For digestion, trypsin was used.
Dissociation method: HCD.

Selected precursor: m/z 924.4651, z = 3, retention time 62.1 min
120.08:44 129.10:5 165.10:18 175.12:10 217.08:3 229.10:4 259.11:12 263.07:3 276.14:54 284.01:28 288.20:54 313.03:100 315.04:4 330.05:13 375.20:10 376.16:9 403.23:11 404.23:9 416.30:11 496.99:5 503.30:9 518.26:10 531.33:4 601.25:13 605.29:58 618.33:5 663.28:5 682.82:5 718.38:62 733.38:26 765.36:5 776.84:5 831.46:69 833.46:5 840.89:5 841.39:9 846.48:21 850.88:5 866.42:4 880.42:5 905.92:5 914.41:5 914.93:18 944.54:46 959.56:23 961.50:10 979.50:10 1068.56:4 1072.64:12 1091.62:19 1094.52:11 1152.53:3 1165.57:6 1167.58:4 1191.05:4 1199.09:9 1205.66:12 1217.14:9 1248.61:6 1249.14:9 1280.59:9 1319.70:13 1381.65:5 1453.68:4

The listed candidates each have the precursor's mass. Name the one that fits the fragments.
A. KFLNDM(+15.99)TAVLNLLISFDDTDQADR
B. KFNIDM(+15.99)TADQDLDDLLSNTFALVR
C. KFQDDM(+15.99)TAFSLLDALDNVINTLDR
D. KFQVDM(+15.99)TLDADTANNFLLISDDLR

Option: D; peptide: KFQVDM(+15.99)TLDADTANNFLLISDDLR. In terms of matched b and y ions, the counts are 6 for A, 6 for B, 6 for C and 24 for D.

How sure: confident, 99%
Fragment matches:
* 120.08 = imm. F
* 175.12 = y1
* 217.08 = int DT
* 229.10 = int NN
* 263.07 = int DM(+15.99)
* 276.14 = int FQ
* 288.20 = y2
* 375.20 = int FQV
* 376.16 = int NNF
* 403.23 = y3
* 404.23 = b3
* 503.30 = b4
* 518.26 = y4
* 605.29 = y5
* 618.33 = b5
* 718.38 = y6
* 765.36 = b6
* 831.46 = y7
* 840.89 = b15(2+)
* 841.39 = b15(2+) isotope
* 866.42 = b7
* 905.92 = b16-NH3(2+)
* 914.41 = b16(2+)
* 944.54 = y8
* 961.50 = b8-H2O
* 979.50 = b8
* 1091.62 = y9
* 1094.52 = b9
* 1165.57 = b10
* 1205.66 = y10
* 1248.61 = y22(2+)
* 1280.59 = b11
* 1319.70 = y11
* 1381.65 = b12